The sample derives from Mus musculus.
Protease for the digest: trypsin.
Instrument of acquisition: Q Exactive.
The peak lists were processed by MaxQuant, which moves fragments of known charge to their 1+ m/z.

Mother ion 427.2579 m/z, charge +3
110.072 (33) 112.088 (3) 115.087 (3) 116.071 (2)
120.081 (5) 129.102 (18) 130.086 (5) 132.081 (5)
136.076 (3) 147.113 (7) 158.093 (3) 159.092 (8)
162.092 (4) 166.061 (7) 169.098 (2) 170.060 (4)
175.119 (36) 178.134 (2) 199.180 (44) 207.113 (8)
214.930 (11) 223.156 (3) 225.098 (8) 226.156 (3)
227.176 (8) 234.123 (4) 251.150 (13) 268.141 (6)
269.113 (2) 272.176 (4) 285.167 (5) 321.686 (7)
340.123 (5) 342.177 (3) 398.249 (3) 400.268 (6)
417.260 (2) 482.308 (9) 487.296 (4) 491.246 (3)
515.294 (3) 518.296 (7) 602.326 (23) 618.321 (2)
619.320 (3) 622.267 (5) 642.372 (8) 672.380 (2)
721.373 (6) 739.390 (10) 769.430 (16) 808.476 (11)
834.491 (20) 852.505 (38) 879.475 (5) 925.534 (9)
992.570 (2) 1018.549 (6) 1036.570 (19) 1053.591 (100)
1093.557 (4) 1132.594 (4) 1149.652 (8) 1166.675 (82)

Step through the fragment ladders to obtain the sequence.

The precursor sits at m/z 427.2579 with charge 3+, so the neutral mass is 1278.752 Da.

In the y series, reading runs from the C-terminus and begins at water plus a proton (19.018):
y1 175.119: +156.101 = R
y3 400.268: +225.149 = possibly K + P
y4 487.296: +87.028 = S
y6 672.380: +185.084 = possibly A + N, or G + Q
y7 769.430: +97.050 = P
y8 925.534: +156.104 = R
y9 1053.591: +128.057 = Q
y10 1166.675: +113.084 = L/I
Whole peptide (MH+) minus the last y ion: 113.08 = L/I

Result: LLQRP{185.084}S{225.149}R, incomplete where a mass is shown. L stands for leucine or isoleucine, which have the same mass.

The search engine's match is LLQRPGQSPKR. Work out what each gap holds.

The gap of 185.084 is GQ, calculated 185.080.
The gap of 225.149 is PK, calculated 225.148.
Its calculated mass is 1278.752 Da, and the precursor gives 1278.752.

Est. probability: 99%
Annotation: 112.088 R-17 immonium, 158.093 y1-17, 175.119 y1, 199.180 a2, 226.156 internal PK, 227.176 b2, 285.167 internal QR, 398.249 internal LQR, 400.268 y3, 487.296 y4, 518.296 y9-18^2+, 672.380 y6, 769.430 y7, 925.534 y8, 1036.570 y9-17, 1053.591 y9, 1149.652 y10-17, 1166.675 y10